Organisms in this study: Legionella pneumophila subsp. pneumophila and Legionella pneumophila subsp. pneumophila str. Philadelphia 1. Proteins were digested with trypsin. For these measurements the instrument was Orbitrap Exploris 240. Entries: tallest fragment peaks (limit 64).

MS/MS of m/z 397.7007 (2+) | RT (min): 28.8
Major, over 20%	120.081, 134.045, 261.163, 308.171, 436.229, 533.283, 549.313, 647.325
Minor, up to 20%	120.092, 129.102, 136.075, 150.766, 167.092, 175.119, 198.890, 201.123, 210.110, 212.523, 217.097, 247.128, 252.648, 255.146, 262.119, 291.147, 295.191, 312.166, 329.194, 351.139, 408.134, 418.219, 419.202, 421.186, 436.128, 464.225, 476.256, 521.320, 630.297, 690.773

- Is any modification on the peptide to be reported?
  No, there is none to report.

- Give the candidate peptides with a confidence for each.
  FNGFGPR [98%]

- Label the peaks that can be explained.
  120.081 -> F immonium, 533.283 -> y5, 647.325 -> y6, 329.194 -> y3, 630.297 -> y6-NH3, 312.166 -> y3-NH3, 175.119 -> y1, 262.119 -> b2, 255.146 -> y2-NH3, 476.256 -> y4, 291.147 -> a3

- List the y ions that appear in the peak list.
  y1, y3, y4, y5 and y6.

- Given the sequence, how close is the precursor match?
  The m/z should be 397.7008 in theory, so the error is -0.3 ppm.

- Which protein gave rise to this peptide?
  Major outer membrane protein (lpg1974, Q5ZU34, Legionella pneumophila), residues 175 to 181; the same sequence is also encoded elsewhere (other genes: 1).